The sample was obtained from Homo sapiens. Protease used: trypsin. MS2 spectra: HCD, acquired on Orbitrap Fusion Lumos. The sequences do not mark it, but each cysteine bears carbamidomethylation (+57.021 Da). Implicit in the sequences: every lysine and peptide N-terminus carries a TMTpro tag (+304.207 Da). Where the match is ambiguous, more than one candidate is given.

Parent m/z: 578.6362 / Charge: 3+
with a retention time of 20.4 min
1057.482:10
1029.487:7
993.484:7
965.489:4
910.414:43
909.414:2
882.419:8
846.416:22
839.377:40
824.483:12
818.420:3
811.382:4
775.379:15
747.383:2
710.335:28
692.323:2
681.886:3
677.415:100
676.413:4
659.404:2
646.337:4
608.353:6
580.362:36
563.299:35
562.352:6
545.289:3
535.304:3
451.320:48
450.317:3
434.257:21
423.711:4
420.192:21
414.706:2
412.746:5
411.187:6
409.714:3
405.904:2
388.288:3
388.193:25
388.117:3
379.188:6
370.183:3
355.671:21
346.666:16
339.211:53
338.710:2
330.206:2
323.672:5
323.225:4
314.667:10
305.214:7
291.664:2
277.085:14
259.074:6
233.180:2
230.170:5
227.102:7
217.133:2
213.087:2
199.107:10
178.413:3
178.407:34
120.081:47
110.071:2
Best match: EEM[+15.9949]EAFPEK, probability 99%
Calculated monoisotopic mass: 1732.8839 Da | Precursor error: +1.7 ppm | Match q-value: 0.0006 | Neutral mass: 1732.887 Da
Peaks accounted for: 120.081 is immonium F, 199.107 is int. PE-28, 227.102 is int. PE, 259.074 is int. EM[+15.9949]-18, 277.085 is int. EM[+15.9949], 305.214 is tag ion, 330.206 is y3-18(2+), 339.211 is y3(2+), 412.746 is y4(2+), 434.257 is b1, 451.320 is y1, 535.304 is a2, 545.289 is b2-18, 562.352 is y2-18, 563.299 is b2, 580.362 is y2, 646.337 is b3-64, 659.404 is y3-18, 677.415 is y3, 692.323 is b3-18, 710.335 is b3, 775.379 is b4-64, 811.382 is a4, 824.483 is y4, 839.377 is b4, 846.416 is b5-64, 882.419 is a5, 910.414 is b5, 993.484 is b6-64, 1029.487 is a6, 1057.482 is b6